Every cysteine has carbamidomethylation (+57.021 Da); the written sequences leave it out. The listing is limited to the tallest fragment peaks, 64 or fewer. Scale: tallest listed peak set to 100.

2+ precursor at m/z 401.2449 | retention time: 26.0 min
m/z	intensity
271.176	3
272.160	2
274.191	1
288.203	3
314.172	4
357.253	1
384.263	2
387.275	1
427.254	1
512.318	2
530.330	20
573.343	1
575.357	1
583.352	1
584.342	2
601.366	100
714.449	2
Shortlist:
1. SLAELLR - 50%
2. SLAELIR - 50%
These differ only by I and L, which have the same mass.
Fragment matches, assuming the first: y5 601.366 | y4 530.330 | int(LAE) 314.172 | y2 288.203 | y2-NH3 271.176 | b3 272.160 | y6 714.449 | y3-NH3 384.263 | y4-H2O 512.318 | y5-NH3 584.342 | y5-H2O 583.352 | int(LAEL) 427.254

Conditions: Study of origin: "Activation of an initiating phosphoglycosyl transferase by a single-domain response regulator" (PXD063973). Taxonomy: Myxococcus xanthus DK 1622. Experimental condition: strain: DK1622 background; material: cells. The enzyme used for digestion was trypsin. Data were collected with HCD fragmentation on Orbitrap Exploris 480.